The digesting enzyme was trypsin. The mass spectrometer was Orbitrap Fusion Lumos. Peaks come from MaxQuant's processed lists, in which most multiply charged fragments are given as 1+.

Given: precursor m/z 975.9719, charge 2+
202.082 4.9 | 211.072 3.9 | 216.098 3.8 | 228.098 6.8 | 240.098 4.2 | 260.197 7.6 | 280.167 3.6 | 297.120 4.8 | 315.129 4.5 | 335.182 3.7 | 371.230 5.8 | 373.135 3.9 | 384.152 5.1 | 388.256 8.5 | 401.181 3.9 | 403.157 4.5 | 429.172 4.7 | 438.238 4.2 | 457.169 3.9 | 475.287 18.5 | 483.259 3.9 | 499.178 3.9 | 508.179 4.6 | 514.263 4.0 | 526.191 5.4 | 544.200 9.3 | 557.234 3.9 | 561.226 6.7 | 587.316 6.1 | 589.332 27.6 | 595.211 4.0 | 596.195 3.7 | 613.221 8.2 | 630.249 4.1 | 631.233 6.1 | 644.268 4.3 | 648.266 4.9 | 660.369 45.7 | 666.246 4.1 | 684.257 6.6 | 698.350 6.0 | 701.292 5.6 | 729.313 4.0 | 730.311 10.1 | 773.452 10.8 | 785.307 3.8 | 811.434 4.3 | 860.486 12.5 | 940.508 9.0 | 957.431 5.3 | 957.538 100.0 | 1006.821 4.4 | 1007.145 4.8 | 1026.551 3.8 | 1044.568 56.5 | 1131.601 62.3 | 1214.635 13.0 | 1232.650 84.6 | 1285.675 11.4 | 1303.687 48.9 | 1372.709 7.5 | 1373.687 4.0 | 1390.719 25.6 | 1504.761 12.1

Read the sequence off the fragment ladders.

The precursor at m/z 975.9719, charge 2+, has a neutral mass of 1949.929 Da.

Take water plus a proton (19.018) as the start and read the y series from the C-terminus:
y2 260.197: +241.179 = a gap that may be K + L/I (this step gives no order)
y3 388.256: +128.059 = Q
y4 475.287: +87.031 = S
y5 589.332: +114.045 = N
y6 660.369: +71.037 = A
y7 773.452: +113.083 = L/I
y8 860.486: +87.034 = S
y9 957.538: +97.052 = P
y10 1044.568: +87.030 = S
y11 1131.601: +87.033 = S
y12 1232.650: +101.049 = T
y13 1303.687: +71.037 = A
y14 1390.719: +87.032 = S
y15 1504.761: +114.042 = N
Remainder from the last y ion to MH+: 446.18 = an unresolved gap

Together the steps give [gap 446.18]NSATSSPSLANSQ[gap 241.179], with each open stretch written as its mass. L stands for leucine or isoleucine, which have the same mass.

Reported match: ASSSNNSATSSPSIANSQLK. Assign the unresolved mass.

446.18 Da is ASSSN, whose residues add up to 446.176.
241.179 Da is LK, whose residues add up to 241.179.
Calculated mass 1949.929 Da; observed 1949.929 Da.

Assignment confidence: 99%
Assigned peaks: 260.197 = y2+; 388.256 = y3+; 475.287 = y4+; 589.332 = y5+; 660.369 = y6+; 773.452 = y7+; 860.486 = y8+; 957.538 = y9+; 1044.568 = y10+; 1131.601 = y11+; 1232.650 = y12+; 1303.687 = y13+; 1390.719 = y14+; 1504.761 = y15+; 561.226 = b6+; 371.230 = y3-NH3+; 940.508 = y9-NH3+; 1026.551 = y10-H2O+; 1214.635 = y12-H2O+; 1285.675 = y13-H2O+; 1372.709 = y14-H2O+; 1373.687 = y14-NH3+; 228.098 = b3-H2O+; 315.129 = b4-H2O+; 429.172 = b5-H2O+; 544.200 = b6-NH3+; 630.249 = b7-H2O+; 631.233 = b7-NH3+; 701.292 = b8-H2O+; 202.082 = internal SN; 216.098 = internal SQ; 401.181 = internal ANSQ; 403.157 = internal SSNN; 483.259 = internal PSIAN